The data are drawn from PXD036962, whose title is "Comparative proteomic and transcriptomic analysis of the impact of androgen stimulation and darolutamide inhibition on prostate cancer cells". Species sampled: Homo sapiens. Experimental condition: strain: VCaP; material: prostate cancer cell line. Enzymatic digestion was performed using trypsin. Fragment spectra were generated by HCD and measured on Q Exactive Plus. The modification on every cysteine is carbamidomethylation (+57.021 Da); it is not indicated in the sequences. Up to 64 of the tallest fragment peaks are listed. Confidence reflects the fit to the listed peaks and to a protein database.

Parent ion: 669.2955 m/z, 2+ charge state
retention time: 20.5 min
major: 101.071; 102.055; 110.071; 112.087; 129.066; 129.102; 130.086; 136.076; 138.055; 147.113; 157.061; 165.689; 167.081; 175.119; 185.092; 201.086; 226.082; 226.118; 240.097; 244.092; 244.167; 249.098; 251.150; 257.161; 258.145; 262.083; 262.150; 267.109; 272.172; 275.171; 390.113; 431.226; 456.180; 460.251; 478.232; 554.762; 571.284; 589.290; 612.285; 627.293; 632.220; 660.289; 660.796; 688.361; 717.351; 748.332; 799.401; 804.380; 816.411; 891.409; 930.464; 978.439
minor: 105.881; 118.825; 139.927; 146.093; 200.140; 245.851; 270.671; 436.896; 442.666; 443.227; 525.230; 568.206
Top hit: EMM[Oxidation]NQVEGQQK
Conf.: 95%
Mods: oxidation on M3
Theoretical neutral mass: 1336.5751 Da
Explained intensity: 45%
Bond coverage: 6 of 10
Identified fragments: 101.071 immonium Q, 102.055 a1, 129.102 y1-H2O, 130.086 y1-NH3, 147.113 y1, 257.161 y2-H2O, 258.145 y2-NH3, 275.171 y2, 390.113 b3-H2O, 443.227 y4-NH3, 460.251 y4, 571.284 y5-H2O, 589.290 y5, 632.220 b5-H2O, 660.289 parent-H2O 2+, 660.796 parent-H2O 2+ iso1, 688.361 y6, 799.401 y7-NH3, 930.464 y8